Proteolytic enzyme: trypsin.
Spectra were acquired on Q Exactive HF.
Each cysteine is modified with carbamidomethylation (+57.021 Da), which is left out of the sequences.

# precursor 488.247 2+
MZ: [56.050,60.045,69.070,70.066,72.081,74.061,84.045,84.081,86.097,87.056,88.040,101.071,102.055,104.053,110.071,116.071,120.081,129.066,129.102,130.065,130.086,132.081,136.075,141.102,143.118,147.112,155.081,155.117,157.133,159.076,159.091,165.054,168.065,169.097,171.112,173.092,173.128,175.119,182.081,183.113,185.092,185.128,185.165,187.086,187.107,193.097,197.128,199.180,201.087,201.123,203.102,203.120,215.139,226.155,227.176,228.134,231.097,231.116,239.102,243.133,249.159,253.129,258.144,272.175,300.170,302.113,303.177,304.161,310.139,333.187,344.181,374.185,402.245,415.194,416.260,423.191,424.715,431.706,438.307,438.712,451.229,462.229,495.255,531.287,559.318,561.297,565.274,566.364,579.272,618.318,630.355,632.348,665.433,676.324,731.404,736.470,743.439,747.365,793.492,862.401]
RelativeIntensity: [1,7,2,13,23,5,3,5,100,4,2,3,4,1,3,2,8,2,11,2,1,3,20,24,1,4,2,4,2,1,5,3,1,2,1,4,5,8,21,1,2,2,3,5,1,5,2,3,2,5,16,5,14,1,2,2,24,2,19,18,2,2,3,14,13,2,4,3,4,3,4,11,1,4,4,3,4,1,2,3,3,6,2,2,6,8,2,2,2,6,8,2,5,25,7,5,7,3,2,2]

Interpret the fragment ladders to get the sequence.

At charge 2+, a precursor m/z of 488.247 gives a neutral mass of 974.479 Da.

With water plus a proton (19.018) as the starting point, the y ladder from the C-terminus reads:
y1 175.119: +156.101 = R
y3 333.187: +158.068 = possibly A + S, or G + T (order not shown)
y4 462.229: +129.042 = E
y5 561.297: +99.068 = V
y6 676.324: +115.027 = D
y7 862.401: +186.077 = W
Delta (MH+ - last y): 113.09 = L/I

b ladder, starting at 1.007 for a proton, read from the N-terminus:
b2 300.170: +299.163 = possibly L/I + W (order not shown)
b3 415.194: +115.024 = D

Putting the steps together: LWDVE[gap 158.068]R. This is not a full sequence. L stands for leucine or isoleucine, which have the same mass.

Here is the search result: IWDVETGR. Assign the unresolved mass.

The gap of 158.068 is TG, calculated 158.069.
Total: 974.482 Da calculated, 974.479 Da from the precursor.

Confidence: 0.99
Explained peaks: 175.119 (y1); 333.187 (y3); 462.229 (y4); 561.297 (y5); 676.324 (y6); 862.401 (y7); 431.706 (y7^2+); 300.170 (b2); 415.194 (b3); 423.191 (y7-17^2+); 272.175 (a2); 72.081 (imm. V); 74.061 (imm. T); 84.045 (imm. E-18); 86.097 (imm. L/I); 88.040 (imm. D); 102.055 (imm. E); 159.091 (imm. W)